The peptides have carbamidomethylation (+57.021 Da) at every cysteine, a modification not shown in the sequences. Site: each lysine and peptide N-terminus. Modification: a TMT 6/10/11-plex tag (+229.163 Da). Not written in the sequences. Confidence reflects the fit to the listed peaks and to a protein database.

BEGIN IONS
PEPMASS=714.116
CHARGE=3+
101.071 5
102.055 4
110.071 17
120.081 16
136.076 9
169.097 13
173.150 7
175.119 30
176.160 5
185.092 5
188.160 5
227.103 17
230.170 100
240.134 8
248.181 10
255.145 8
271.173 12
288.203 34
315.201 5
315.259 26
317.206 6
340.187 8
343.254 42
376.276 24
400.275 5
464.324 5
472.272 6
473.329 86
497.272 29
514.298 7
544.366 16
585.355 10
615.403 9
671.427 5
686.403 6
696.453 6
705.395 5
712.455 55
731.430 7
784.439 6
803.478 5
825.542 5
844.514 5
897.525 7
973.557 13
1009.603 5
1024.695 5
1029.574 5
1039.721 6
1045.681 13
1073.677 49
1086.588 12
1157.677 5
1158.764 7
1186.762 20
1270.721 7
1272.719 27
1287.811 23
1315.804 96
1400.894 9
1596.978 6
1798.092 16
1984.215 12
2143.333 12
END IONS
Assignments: {"tag ion": 230.170, "b7": 1315.804, "y2": 473.329, "y5": 712.455, "b5": 1073.677, "b1": 343.254, "a1": 315.259, "y1": 376.276, "a7": 1287.811, "b6": 1186.762, "immonium F": 120.081, "y3": 544.366, "y12": 1798.092, "internal PKFEIE": 973.557, "a5": 1045.681, "internal PA": 169.097, "y4": 615.403, "internal ELP": 340.187, "internal PAA": 240.134, "internal PKFE": 731.430, "a6": 1158.764, "b10": 1596.978, "y6": 825.542, "internal PKFEI": 844.514, "immonium E": 102.055}
Peptide: LPKFEIELPAAPK
Certainty: 99%
Modifications: only the fixed ones; Theoretical neutral mass: 2139.3276 Da; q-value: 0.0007; From protein: Regulator of MON1-CCZ1 complex (RMC1, Q96DM3); Organism: Homo sapiens; Measured neutral mass: 2139.326 Da

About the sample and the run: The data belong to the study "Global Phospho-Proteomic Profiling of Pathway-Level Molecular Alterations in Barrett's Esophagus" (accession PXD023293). Sample: Homo sapiens. Sample details: material: esophageal biopsy; multiplexed: Barrett's esophagus, paired adjacent normal and non-Barrett's control biopsies. Peptides were generated by digestion with trypsin. The mass spectrometer used for acquisition was Q Exactive HF-X. Where isotope peaks gave a fragment's charge, it was converted to its singly charged m/z.